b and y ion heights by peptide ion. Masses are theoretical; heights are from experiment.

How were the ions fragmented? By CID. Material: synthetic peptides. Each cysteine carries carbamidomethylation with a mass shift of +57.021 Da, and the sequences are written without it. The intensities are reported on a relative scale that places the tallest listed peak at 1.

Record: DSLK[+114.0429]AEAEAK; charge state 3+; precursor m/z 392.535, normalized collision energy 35
147.113|0.04 "y1"
203.066|0.20 "b2"
209.618|0.05 "y4++"
218.150|0.12 "y2"
274.140|0.07 "y5++"
279.648|0.46 "b4++"
309.658|0.39 "y6++"
315.166|0.23 "b5++"
316.150|0.11 "b3"
347.193|0.15 "y3"
379.688|0.45 "b6++"
415.206|0.07 "b7++"
418.230|0.67 "y4"
430.727|0.74 "y7++"
479.727|0.20 "b8++"
487.269|1.00 "y8++"
515.246|0.07 "b9++"
530.785|0.17 "y9++"
547.272|0.34 "y5"
558.288|0.14 "b4"
618.309|0.42 "y6"
629.325|0.04 "b5"
758.368|0.03 "b6"

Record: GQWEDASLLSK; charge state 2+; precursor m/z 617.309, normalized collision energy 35
186.087|0.11 "b2"
234.145|0.13 "y2"
347.229|0.11 "y3"
372.167|0.13 "b3"
460.313|0.11 "y4"
501.209|0.11 "b4"
524.769|0.54 "y9++"
547.345|0.17 "y5"
588.798|0.01 "y10++"
687.273|0.09 "b6"
733.409|0.28 "y7"
774.305|0.05 "b7"
862.452|0.46 "y8"
887.389|0.07 "b8"
1000.473|0.22 "b9"
1048.531|1.00 "y9"
1087.505|0.06 "b10"

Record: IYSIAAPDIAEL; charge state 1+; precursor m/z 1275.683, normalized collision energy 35
560.293|0.02 "y5"
619.345|0.05 "b6"
657.345|1.00 "y6"
728.383|0.38 "y7"
799.420|0.22 "y8"
831.425|0.11 "b8"
912.504|0.06 "y9"
944.509|0.11 "b9"
999.536|0.15 "y10"
1015.546|0.03 "b10"
1144.589|0.58 "b11"
1162.599|0.28 "y11"

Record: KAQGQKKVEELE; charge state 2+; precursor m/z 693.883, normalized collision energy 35
261.145|0.02 "y2"
328.198|0.01 "b3"
385.219|0.01 "b4"
499.293|0.06 "b9++"
513.278|0.03 "b5"
519.230|0.01 "y4"
530.288|0.02 "y9++"
563.814|0.19 "b10++"
594.317|0.05 "y10++"
618.298|0.03 "y5"
620.356|1.00 "b11++"
629.836|0.19 "y11++"
641.373|0.11 "b6"
746.393|0.05 "y6"
769.468|0.06 "b7"
868.536|0.08 "b8"
874.488|0.03 "y7"
997.579|0.07 "b9"
1059.568|0.05 "y9"
1126.621|0.04 "b10"
1258.664|0.01 "y11"